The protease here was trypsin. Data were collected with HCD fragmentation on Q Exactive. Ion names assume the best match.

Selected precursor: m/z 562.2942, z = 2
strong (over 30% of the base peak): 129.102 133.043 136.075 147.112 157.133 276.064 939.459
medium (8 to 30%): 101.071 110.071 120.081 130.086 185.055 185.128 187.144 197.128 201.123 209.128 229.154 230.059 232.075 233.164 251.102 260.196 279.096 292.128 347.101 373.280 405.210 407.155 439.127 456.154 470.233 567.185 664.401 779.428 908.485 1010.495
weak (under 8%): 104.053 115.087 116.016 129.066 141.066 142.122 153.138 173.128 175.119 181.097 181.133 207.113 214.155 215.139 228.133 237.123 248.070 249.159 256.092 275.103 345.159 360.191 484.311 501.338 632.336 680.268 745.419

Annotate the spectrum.
147.112 y(1) +K; 260.196 y(2) +L; 373.280 y(3) +I; 501.338 y(4) +Q; 664.401 y(5) +Y; 779.428 y(6) +D; 939.459 y(7) +C[+57.0215]; 470.233 y(7)^2+; 1010.495 y(8) +A; 185.128 b(2) +LA; 345.159 b(3) +C[+57.0215]; 129.102 y(1)-18; 130.086 y(1)-17; 484.311 y(4)-17; 157.133 a(2); 232.075 internal AC[+57.0215]; 248.070 internal C[+57.0215]D-28; 251.102 internal DY-28; 276.064 internal C[+57.0215]D; 279.096 internal DY; 292.128 internal YQ; 347.101 internal AC[+57.0215]D; 405.210 internal YQI; 407.155 internal DYQ; 439.127 internal C[+57.0215]DY; 567.185 internal C[+57.0215]DYQ; 101.071 Q immonium; 133.043 C(cam) immonium; 136.075 Y immonium

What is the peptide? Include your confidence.
LAC[+57.0215]DYQILK (firm)

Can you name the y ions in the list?
y1, y2, y3, y4, y5, y6, y7 and y8.

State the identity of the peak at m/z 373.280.
That's y(3) at m/z 373.280, in other words the last 3 residues (ILK), charge 1+.